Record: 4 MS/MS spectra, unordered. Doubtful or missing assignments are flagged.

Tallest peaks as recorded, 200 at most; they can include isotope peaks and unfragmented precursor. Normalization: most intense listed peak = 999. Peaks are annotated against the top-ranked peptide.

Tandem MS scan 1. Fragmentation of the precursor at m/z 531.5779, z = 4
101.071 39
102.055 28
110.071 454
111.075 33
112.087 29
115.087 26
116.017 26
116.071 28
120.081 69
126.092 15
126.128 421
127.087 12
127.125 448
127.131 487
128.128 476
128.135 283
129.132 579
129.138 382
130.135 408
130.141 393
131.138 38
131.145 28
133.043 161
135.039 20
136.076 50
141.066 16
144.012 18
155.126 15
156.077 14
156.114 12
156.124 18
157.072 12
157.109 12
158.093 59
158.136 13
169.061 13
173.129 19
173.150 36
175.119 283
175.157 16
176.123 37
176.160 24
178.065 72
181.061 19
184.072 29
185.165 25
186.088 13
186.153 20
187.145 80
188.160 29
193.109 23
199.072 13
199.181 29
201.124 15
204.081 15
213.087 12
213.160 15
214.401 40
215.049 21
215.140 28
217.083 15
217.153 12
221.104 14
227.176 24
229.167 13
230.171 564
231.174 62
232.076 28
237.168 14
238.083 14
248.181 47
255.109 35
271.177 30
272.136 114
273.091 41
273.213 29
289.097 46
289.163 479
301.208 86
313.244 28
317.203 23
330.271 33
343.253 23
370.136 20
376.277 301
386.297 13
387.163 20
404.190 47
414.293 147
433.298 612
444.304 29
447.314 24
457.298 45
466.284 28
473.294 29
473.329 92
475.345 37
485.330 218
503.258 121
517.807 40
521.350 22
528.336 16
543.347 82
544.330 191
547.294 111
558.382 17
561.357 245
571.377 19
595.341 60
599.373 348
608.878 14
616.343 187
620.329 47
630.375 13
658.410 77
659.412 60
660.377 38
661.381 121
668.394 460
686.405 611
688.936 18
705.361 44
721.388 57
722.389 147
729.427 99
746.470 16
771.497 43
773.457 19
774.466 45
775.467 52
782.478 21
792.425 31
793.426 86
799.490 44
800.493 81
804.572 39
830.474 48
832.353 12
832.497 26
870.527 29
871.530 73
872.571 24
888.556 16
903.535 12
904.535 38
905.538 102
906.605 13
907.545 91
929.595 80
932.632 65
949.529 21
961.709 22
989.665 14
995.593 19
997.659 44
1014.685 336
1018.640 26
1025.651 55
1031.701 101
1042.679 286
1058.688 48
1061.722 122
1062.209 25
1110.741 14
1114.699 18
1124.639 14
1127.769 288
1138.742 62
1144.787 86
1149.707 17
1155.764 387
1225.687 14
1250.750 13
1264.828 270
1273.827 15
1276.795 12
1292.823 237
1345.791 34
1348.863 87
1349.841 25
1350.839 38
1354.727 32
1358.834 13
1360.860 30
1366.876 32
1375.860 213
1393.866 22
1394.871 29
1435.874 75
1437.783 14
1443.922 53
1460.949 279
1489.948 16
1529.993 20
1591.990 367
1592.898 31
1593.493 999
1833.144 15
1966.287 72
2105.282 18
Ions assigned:
| m/z | ion |
|---|---|
| 175.119 | y1 +R |
| 289.163 | y2 +N |
| 404.190 | y3 +D |
| 503.258 | y4 +V |
| 616.343 | y5 +I |
| 729.427 | y6 +L |
| 830.474 | y7 +T |
| 872.571 | b3 +[TMT6plex]-RK[TMT6plex]E |
| 929.595 | b4 +G |
| 1042.679 | b5 +I |
| 1155.764 | b6 +I |
| 1292.823 | b7 +H |
| 1393.866 | b8 +T |
| 157.109 | y1-H2O |
| 158.093 | y1-NH3 |
| 272.136 | y2-NH3 |
| 387.163 | y3-NH3 |
| 949.529 | y8-H2O |
| 1025.651 | b5-NH3 |
| 1138.742 | b6-NH3 |
| 1375.860 | b8-H2O |
| 1014.685 | a5 |
| 1127.769 | a6 |
| 1264.828 | a7 |
| 544.330 | int. K[TMT6plex]EG |
| 102.055 | immonium E |
| 110.071 | immonium H |
| 112.087 | immonium R-NH3 |
| 230.171 | whole tag |
| 126.128 | tag reporter |
| 127.125 | tag reporter |
| 127.131 | tag reporter |
| 128.128 | tag reporter |
| 128.135 | tag reporter |
| 129.132 | tag reporter |
| 129.138 | tag reporter |
| 130.135 | tag reporter |
| 130.141 | tag reporter |
| 131.138 | tag reporter |
| 131.145 | tag reporter |
| 111.075 | immonium H iso1 |
| 176.123 | y1 iso1 |
| 231.174 | whole tag iso1 |
| 1394.871 | b8 iso1 |
Sequence: [TMT6plex]-RK[TMT6plex]EGIIHTLIVDNR isolated at M+1
Estimated confidence: 0.99
Formula: C88[13C]8H166N26[15N]2O25 | Calculated monoisotopic mass: 2121.2788 Da | Share of listed intensity explained: 48% | Cleavages seen: 11 of 13 | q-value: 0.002 | Neutral mass: 2122.282 Da (M+1 peak)

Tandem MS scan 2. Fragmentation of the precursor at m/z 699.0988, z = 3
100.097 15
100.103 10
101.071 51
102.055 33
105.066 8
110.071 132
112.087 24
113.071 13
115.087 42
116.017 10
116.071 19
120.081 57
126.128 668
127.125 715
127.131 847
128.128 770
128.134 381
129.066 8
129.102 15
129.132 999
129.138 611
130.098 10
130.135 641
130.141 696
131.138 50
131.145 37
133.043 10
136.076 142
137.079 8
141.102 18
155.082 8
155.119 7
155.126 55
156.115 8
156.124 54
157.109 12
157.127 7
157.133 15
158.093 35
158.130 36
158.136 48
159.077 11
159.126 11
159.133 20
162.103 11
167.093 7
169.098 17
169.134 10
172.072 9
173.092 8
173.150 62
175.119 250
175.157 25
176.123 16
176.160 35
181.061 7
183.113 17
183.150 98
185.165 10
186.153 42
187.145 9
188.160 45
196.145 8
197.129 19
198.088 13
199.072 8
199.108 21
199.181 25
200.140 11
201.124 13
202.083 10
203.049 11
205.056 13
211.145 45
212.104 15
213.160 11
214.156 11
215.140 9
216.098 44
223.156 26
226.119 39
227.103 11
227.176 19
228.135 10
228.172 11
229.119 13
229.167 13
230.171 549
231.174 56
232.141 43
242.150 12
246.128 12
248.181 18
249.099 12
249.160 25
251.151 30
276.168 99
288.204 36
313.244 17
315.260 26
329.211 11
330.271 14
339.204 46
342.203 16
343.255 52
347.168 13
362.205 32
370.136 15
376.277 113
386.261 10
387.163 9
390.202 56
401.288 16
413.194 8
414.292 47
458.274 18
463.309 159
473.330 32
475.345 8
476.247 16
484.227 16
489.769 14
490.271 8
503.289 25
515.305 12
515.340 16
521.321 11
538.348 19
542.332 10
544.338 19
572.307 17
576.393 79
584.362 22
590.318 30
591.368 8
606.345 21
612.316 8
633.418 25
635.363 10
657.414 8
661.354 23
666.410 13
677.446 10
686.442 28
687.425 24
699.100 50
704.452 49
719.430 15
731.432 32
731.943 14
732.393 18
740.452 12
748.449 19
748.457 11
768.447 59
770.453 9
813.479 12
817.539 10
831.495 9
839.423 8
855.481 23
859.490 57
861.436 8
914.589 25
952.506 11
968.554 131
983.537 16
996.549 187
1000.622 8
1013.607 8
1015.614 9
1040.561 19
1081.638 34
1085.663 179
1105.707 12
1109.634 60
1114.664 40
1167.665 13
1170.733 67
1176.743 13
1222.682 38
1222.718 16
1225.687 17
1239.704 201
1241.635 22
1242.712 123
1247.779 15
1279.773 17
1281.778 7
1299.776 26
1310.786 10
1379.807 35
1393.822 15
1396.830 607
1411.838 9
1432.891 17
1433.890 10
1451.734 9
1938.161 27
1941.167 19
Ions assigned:
| m/z | ion |
|---|---|
| 376.277 | y1 +K[TMT6plex] |
| 463.309 | y2 +S |
| 576.393 | y3 +L |
| 633.418 | y4 +G |
| 343.255 | b1 +[TMT6plex]-L |
| 635.363 | b3 +YE |
| 748.449 | b4 +L |
| 1105.707 | b5 +K[TMT6plex] |
| 1176.743 | b6 +A |
| 1247.779 | b7 +A |
| 223.156 | y2-H2O²⁺ |
| 315.260 | a1 |
| 102.055 | immonium E |
| 136.076 | immonium Y |
| 230.171 | whole tag |
| 126.128 | tag reporter |
| 127.125 | tag reporter |
| 127.131 | tag reporter |
| 128.128 | tag reporter |
| 128.134 | tag reporter |
| 129.132 | tag reporter |
| 129.138 | tag reporter |
| 130.135 | tag reporter |
| 130.141 | tag reporter |
| 131.138 | tag reporter |
| 131.145 | tag reporter |
| 137.079 | immonium Y iso1 |
| 231.174 | whole tag iso1 |
Sequence: [TMT6plex]-LYELK[TMT6plex]AAVDGLSK[TMT6plex] isolated at M+1
Estimated confidence: 0.85
Not ruled out: something unlisted, probability 0.15
Formula: C88[13C]12H167N18[15N]3O26 | Calculated monoisotopic mass: 2093.2705 Da | Share of listed intensity explained: 59% | Cleavages seen: 10 of 12 | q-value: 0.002 | Neutral mass: 2094.275 Da (M+1 peak)

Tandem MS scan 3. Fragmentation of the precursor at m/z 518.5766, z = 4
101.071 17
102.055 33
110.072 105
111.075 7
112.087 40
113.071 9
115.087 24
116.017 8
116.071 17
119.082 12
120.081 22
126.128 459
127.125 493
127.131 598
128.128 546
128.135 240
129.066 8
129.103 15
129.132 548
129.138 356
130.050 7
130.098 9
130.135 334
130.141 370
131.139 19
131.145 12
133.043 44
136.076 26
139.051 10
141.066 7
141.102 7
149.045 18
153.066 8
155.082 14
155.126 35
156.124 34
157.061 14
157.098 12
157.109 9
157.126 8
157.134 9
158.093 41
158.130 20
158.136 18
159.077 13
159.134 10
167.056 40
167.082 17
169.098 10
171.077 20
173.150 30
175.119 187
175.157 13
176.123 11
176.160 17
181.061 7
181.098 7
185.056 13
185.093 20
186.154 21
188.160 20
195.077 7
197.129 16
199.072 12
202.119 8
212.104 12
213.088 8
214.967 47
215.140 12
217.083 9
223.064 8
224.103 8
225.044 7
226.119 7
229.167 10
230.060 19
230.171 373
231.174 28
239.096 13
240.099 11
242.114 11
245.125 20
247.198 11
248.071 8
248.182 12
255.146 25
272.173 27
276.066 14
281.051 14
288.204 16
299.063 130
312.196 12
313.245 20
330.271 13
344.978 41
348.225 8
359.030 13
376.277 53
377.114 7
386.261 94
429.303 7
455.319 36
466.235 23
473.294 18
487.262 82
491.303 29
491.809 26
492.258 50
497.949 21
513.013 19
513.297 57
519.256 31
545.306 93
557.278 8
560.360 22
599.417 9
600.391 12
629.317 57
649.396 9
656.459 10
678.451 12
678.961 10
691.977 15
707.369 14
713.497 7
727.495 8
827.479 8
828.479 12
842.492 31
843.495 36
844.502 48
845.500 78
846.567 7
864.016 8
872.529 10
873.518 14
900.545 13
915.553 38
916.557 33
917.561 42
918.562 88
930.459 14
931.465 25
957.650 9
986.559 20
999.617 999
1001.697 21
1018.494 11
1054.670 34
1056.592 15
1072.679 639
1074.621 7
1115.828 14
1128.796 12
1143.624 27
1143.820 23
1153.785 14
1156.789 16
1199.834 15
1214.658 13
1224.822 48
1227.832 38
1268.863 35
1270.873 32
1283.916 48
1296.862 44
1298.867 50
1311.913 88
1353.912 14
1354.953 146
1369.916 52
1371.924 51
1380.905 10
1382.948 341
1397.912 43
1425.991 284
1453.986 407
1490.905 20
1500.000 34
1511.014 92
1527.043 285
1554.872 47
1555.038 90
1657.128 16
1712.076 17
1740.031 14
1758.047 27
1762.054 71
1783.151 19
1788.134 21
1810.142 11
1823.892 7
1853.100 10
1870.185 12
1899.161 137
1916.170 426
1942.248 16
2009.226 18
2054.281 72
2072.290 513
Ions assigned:
| m/z | ion |
|---|---|
| 175.119 | y1 +R |
| 545.306 | y5 |
| 999.617 | y7 +PK[TMT6plex] |
| 491.303 | y9³⁺ +K[TMT6plex]D |
| 1942.248 | y11 +LK[TMT6plex] |
| 600.391 | b3 +ELK[TMT6plex] |
| 957.650 | b4 +K[TMT6plex] |
| 1072.679 | b5 +D |
| 1810.142 | b10 |
| 157.109 | y1-H2O |
| 158.093 | y1-NH3 |
| 245.125 | y2-NH3 |
| 1054.670 | b5-H2O |
| 102.055 | a1 |
| 215.140 | a2 |
| 112.087 | immonium R-NH3 |
| 230.171 | whole tag |
| 126.128 | tag reporter |
| 127.125 | tag reporter |
| 127.131 | tag reporter |
| 128.128 | tag reporter |
| 128.135 | tag reporter |
| 129.132 | tag reporter |
| 129.138 | tag reporter |
| 130.135 | tag reporter |
| 130.141 | tag reporter |
| 131.139 | tag reporter |
| 131.145 | tag reporter |
| 176.123 | y1 iso1 |
| 231.174 | whole tag iso1 |
Sequence: ELK[TMT6plex]K[TMT6plex]DPK[TMT6plex]PSVSR
Estimated confidence: 0.50
Not ruled out: something unlisted, probability 0.50
Neutral mass: 2070.277 Da

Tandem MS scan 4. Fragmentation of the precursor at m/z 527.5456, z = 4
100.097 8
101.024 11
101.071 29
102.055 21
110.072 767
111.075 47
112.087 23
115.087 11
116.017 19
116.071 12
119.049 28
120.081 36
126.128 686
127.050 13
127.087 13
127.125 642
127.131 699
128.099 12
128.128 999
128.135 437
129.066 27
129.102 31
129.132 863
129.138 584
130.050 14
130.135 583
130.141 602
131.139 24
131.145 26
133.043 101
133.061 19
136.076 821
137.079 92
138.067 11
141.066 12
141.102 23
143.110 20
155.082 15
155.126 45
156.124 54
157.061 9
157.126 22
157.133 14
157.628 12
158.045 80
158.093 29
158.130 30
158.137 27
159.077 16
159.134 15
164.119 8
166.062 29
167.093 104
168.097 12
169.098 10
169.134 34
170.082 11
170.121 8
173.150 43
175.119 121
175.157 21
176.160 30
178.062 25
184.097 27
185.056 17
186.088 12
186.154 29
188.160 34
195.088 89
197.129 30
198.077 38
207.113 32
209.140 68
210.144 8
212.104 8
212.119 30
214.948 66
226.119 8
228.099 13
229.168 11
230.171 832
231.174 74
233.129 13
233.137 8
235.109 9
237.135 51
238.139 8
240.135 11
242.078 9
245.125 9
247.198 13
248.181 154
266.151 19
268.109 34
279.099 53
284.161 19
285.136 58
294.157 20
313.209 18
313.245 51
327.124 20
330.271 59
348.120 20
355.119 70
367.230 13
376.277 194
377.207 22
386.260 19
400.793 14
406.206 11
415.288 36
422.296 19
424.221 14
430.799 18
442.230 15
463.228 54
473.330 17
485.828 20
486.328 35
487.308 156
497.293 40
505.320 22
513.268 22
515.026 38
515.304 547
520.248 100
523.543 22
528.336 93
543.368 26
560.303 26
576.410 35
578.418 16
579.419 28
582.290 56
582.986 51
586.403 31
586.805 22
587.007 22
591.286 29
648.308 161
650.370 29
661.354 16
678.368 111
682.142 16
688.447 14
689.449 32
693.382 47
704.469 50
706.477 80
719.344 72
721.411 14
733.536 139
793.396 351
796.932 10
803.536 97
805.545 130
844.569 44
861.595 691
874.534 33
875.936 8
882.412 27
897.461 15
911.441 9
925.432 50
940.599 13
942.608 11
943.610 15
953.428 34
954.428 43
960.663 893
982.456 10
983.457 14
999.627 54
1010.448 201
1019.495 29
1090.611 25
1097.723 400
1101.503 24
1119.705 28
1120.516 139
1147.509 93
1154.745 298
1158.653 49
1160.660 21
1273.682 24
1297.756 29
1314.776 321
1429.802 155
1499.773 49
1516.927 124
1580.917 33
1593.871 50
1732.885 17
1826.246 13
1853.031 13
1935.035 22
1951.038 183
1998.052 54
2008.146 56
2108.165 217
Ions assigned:
| m/z | ion |
|---|---|
| 376.277 | y1 +K[TMT6plex] |
| 733.536 | y2 +K[TMT6plex] |
| 861.595 | y3 +Q |
| 960.663 | y4 +V |
| 1097.723 | y5 +H |
| 1154.745 | y6 +G |
| 1314.776 | y7 +C[Carbamidomethyl] |
| 1429.802 | y8 +D |
| 796.932 | y9²⁺ +Y |
| 515.304 | b2 +[TMT6plex]-GK[Succinyl] |
| 678.368 | b3 +Y |
| 793.396 | b4 +D |
| 953.428 | b5 +C[Carbamidomethyl] |
| 1010.448 | b6 +G |
| 1147.509 | b7 +H |
| 844.569 | y3-NH3 |
| 1297.756 | y7-NH3 |
| 497.293 | b2-H2O |
| 487.308 | a2 |
| 650.370 | a3 |
| 925.432 | a5 |
| 982.456 | a6 |
| 167.093 | int. GH-CO |
| 195.088 | int. GH |
| 209.140 | int. HV-CO |
| 237.135 | int. HV |
| 279.099 | int. YD |
| 294.157 | int. GHV |
| 355.119 | int. C[Carbamidomethyl]GH |
| 486.328 | int. QK[TMT6plex] |
| 101.071 | immonium Q |
| 110.072 | immonium H |
| 133.043 | immonium C(cam) |
| 136.076 | immonium Y |
| 230.171 | whole tag |
| 126.128 | tag reporter |
| 127.125 | tag reporter |
| 127.131 | tag reporter |
| 128.128 | tag reporter |
| 128.135 | tag reporter |
| 129.132 | tag reporter |
| 129.138 | tag reporter |
| 130.135 | tag reporter |
| 130.141 | tag reporter |
| 131.139 | tag reporter |
| 131.145 | tag reporter |
| 111.075 | immonium H iso1 |
| 137.079 | immonium Y iso1 |
| 168.097 | int. GH-CO iso1 |
| 210.144 | int. HV-CO iso1 |
| 231.174 | whole tag iso1 |
| 238.139 | int. HV iso1 |
Sequence: [TMT6plex]-GK[Succinyl]YDC[Carbamidomethyl]GHVQK[TMT6plex]K[TMT6plex]
Estimated confidence: 0.90
Formula: C84[13C]12H154N21[15N]3O26S | Calculated monoisotopic mass: 2106.1500 Da | Share of listed intensity explained: 74% | Cleavages seen: 9 of 10 | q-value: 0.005 | Neutral mass: 2106.153 Da

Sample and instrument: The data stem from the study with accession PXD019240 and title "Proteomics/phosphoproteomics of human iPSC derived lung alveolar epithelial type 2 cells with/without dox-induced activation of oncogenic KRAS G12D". Sample: Homo sapiens. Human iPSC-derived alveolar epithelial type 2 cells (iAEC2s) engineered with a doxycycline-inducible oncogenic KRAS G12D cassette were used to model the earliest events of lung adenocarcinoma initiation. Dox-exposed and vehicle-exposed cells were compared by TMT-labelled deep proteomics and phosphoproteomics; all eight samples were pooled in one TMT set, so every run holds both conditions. Digestion was done with trypsin. The peptides were measured on Q Exactive HF-X. Multiply charged fragments may be listed at their singly charged m/z, since the data were charge-deconvoluted.